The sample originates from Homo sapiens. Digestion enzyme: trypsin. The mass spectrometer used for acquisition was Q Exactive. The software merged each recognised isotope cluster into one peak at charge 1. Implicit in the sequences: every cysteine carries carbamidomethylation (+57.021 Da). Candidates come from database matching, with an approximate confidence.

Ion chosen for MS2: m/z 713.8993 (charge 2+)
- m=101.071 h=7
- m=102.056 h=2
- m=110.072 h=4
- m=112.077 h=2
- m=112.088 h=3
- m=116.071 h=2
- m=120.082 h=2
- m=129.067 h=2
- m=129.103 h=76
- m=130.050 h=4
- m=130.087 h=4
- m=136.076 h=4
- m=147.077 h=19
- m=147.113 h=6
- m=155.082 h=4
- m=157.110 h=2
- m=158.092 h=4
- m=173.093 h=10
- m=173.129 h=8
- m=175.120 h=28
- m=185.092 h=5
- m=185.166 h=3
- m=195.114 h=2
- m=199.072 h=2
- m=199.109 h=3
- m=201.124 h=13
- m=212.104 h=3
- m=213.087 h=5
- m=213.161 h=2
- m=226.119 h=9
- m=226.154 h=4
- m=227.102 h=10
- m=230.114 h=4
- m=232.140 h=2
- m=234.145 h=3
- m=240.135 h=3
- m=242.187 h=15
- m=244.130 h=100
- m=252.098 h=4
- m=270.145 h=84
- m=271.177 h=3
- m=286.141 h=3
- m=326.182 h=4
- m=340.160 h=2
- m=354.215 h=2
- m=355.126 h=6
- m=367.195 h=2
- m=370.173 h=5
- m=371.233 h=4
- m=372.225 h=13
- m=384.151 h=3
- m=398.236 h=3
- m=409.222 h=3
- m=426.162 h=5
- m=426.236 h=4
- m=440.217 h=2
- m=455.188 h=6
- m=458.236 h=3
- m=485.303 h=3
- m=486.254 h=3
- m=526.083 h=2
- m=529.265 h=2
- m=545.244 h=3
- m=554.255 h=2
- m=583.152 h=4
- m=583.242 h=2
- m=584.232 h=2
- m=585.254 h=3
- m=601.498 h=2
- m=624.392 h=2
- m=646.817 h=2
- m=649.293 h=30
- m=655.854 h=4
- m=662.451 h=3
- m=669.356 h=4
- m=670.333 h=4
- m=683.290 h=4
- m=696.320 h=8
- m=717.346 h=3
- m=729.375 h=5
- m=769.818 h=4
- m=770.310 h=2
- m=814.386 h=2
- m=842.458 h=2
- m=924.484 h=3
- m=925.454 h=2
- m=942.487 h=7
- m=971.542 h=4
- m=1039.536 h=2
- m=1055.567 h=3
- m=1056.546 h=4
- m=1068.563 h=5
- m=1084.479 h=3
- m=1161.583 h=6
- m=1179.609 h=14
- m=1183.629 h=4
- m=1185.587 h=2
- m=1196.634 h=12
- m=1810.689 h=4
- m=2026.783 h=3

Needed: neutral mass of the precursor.
From (m/z − 1.00728) × 2 we get 1425.784 Da.

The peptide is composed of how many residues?
12 amino acid residues.

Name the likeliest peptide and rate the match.
LKEDQQTVLKPQ [98%]

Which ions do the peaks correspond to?
101.071 imm. Q | 102.056 imm. E | 129.067 y1-H2O | 130.050 y1-NH3 | 147.077 y1 | 226.119 y2-H2O | 227.102 y2-NH3 | 242.187 b2 | 244.130 y2 | 354.215 y3-H2O | 371.233 b3 | 372.225 y3 | 398.236 y7-H2O²⁺ | 485.303 y4 | 486.254 b4 | 924.484 b8-H2O | 925.454 b8-NH3 | 942.487 b8 | 1039.536 y9-NH3 | 1055.567 b9

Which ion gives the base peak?
The peak at m/z 244.130 is assigned to y2, which represents the last 2 residues (PQ), charge 1+.

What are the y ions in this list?
y1, y2, y3 and y4.